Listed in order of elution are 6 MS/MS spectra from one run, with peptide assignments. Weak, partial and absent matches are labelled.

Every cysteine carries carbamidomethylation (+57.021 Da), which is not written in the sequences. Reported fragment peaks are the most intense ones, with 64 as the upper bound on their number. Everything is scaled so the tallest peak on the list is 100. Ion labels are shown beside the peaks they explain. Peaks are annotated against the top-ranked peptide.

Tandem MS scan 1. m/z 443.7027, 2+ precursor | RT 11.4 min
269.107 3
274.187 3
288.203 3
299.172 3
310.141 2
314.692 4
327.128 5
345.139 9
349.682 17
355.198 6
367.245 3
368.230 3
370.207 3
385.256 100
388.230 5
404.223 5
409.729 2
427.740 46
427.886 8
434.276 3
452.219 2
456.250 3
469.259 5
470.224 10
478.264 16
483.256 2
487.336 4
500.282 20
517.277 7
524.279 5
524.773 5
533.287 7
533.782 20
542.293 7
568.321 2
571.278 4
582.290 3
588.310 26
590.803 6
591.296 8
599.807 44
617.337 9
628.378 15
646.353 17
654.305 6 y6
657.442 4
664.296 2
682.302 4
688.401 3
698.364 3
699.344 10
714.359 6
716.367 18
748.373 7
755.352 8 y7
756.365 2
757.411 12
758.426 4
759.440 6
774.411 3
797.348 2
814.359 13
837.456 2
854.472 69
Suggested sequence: MTDSFGTK (very likely, 90%)
PTMs: none | Share of listed intensity explained: 2%
Probable second peptide in the scan: GLQAENVR [z=2] - y2 274.187, b3 299.172, b4 370.207, y3 388.230, y4 517.277, y5 588.310, y6 716.367

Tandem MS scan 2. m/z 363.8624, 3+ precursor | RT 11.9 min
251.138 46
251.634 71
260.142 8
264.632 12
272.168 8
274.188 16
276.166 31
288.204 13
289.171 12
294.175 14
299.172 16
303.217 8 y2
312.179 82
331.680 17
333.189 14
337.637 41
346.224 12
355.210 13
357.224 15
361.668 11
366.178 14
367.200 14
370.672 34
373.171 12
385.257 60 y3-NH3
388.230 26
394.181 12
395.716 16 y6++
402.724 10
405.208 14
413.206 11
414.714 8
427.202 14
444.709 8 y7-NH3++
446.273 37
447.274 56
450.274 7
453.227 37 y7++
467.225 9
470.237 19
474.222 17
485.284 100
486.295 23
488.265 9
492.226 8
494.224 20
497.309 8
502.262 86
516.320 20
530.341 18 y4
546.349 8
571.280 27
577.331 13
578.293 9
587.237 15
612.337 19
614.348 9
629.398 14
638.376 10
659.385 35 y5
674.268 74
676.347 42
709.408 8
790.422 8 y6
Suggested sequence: ALDMEQVRK (very likely, 90%)
PTMs: none | Share of listed intensity explained: 13%

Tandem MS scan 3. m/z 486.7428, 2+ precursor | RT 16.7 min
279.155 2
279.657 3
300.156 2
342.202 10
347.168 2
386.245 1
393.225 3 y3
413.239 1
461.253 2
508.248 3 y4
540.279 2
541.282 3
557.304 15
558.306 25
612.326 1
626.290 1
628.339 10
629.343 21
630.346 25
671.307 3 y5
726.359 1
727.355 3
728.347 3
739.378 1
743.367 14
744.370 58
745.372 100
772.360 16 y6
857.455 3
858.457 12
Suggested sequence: TVTYDFAR (very likely, 90%)
PTMs: none | Share of listed intensity explained: 7%
Probable second peptide in the scan: LIDAPLGDR [z=2] - b3 342.202, y3 347.168, b4 413.239, y5 557.304, y6 628.339, y7 743.367

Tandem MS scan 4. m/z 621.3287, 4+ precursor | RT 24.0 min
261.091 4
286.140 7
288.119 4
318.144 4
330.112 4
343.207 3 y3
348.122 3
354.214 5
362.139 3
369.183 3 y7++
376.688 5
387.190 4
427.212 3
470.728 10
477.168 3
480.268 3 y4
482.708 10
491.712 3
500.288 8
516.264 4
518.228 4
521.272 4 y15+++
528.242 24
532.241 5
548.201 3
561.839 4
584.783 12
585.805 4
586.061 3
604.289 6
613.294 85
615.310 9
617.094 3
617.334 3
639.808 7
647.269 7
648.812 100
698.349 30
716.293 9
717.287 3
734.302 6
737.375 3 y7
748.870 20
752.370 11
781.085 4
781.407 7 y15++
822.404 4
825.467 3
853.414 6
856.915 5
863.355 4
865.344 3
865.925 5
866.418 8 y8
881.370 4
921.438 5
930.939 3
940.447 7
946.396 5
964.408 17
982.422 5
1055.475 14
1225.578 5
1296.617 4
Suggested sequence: AASEAHLLKPGTDVLLEGEAHAPR (toss-up, 60%); alternatively something else (toss-up, 40%)

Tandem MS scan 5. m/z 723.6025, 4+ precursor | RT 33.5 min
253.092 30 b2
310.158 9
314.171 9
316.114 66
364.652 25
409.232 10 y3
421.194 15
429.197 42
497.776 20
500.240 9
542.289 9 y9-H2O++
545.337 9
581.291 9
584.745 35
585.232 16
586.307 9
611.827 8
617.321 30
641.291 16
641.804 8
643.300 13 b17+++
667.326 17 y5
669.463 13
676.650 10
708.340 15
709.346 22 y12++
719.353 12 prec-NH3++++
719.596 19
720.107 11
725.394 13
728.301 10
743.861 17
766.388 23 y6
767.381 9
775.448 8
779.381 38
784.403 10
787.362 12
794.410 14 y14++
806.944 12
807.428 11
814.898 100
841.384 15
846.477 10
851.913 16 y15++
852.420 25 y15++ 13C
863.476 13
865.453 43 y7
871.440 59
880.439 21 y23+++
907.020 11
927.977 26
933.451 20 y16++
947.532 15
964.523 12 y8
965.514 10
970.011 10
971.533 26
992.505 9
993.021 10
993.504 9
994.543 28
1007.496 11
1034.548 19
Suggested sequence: DHAGKLEQFYDGIVGCHVVVEEPHR (very likely, 90%)
PTMs: only the fixed ones | Share of listed intensity explained: 24%
Probable second peptide in the scan: DAELIAAADEHGMAMVLTGVR [z=3] - b3 316.114, b4 429.197, y5 545.337, y7 775.448, y10 1034.548

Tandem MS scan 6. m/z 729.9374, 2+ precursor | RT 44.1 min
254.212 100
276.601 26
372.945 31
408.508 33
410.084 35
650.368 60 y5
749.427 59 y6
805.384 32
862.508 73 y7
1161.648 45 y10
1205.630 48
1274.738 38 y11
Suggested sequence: LALADLLVALYQR (very likely, 90%)
PTMs: none | Share of listed intensity explained: 47%

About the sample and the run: The sample originates from Myxococcus xanthus. Conditions of this sample: material: cells; treatment: biotin 100 µM and cephalexin 35 µg/ml; time: 4 h; medium: 1% CTT liquid medium; extract: streptavidin enrichment of biotinylated proteins, on-bead tryptic digest. Digestion protease: trypsin. Acquisition: HCD on Orbitrap Exploris 480.